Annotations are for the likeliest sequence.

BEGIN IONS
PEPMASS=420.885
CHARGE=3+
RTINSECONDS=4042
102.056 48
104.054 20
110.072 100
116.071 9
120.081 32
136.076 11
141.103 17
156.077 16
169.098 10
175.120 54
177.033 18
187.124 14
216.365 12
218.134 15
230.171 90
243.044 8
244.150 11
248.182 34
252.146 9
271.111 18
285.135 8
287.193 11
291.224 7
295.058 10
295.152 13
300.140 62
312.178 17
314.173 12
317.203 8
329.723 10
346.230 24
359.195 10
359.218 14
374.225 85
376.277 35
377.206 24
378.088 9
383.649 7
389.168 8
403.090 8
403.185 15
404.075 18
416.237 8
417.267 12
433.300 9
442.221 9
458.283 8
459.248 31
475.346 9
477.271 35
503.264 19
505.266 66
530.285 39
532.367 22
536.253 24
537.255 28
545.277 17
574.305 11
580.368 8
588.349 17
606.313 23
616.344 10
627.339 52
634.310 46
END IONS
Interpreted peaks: imm(H) = 110.072 | cleaved tag = 230.171 | b2 = 374.225 | b3 = 505.266 | y1 = 175.120 | y5 = 627.339 | imm(E) = 102.056 | b4 = 634.310 | y4 = 530.285 | a3 = 477.271 | imm(F) = 120.081 | y3 = 459.248 | a2 = 346.230 | a4 = 606.313 | imm(M) = 104.054 | internal-PA-CO = 141.103 | y2 = 312.178 | y2-NH3 = 295.152 | y5 2+ = 314.173 | b1 = 287.193 | internal-PA = 169.098 | y3-NH3 = 442.221 | internal-FH = 285.135
Shortlist:
1. [TMT6plex]-GSMEPAFHR, 99%
Modifications: a TMT 6/10/11-plex tag on the N-terminus
Elemental formula: C52[13C]4H86N15[15N]O15S
Calculated monoisotopic mass: 1259.6284 Da
Share of listed intensity explained: 58%
Backbone bonds with an ion: 8 of 8
Neutral mass: 1259.633 Da
Specificity: one end was not made by the enzyme

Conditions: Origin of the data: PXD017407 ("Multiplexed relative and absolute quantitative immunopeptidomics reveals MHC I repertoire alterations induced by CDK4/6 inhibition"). The sample was sourced from Homo sapiens. Sample details: strain: SK-MEL-28; material: cultured cells; extract: MHC class I immunoprecipitated peptides. Protease used: trypsin. Mass spectrometer: Q Exactive HF. Fragmentation method: HCD.